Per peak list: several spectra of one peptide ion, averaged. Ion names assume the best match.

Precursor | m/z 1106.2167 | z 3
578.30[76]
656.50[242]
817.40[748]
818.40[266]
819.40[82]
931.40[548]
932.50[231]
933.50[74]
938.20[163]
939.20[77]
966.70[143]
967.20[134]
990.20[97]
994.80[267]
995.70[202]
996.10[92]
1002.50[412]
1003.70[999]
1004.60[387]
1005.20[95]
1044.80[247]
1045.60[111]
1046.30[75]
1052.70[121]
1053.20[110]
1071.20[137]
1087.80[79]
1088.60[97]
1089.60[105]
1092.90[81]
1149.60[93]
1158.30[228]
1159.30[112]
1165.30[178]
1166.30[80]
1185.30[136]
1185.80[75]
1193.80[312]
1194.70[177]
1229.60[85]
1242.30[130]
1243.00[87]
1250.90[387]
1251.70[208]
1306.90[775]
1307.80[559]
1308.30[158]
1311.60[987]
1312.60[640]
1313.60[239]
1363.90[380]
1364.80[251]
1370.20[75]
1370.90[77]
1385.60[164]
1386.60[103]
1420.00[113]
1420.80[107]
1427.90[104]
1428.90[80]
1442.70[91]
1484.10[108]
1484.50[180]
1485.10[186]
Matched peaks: 578.30 -> y5, 817.40 -> y8, 931.40 -> y9, 1002.50 -> y10, 1311.60 -> y13, 656.50 -> y13²⁺, 1442.70 -> y14, 966.70 -> y19²⁺, 1044.80 -> y20²⁺, 1165.30 -> y22²⁺, 1306.90 -> y25²⁺, 1363.90 -> y26²⁺, 1427.90 -> y27²⁺, 1484.50 -> y28²⁺, 1385.60 -> b11, 938.20 -> b16²⁺, 1003.70 -> b17²⁺, 1158.30 -> b20²⁺, 1193.80 -> b21²⁺, 1250.90 -> b22²⁺, 1370.20 -> b25²⁺, 1229.60 -> b10 or y23²⁺, 818.40 -> y8 isotope, 932.50 -> y9 isotope, 1312.60 -> y13 isotope, 1386.60 -> b11 isotope
Matches:
  YWLQNPGELQRPSFSAMPVLANPAATAAC(+57.02)R	90%
PTMs: carbamidomethylation on C29
Formula: C147H226N42O42S2
Backbone bonds with an ion: 13 of 29
Protein: N-acyl-aromatic-L-amino acid amidohydrolase (carboxylate-forming) (Acy3, Q5M876)

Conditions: The analysed material came from Rattus norvegicus. Fragmentation = CID. Fragment m/z values are accurate only to about 0.5.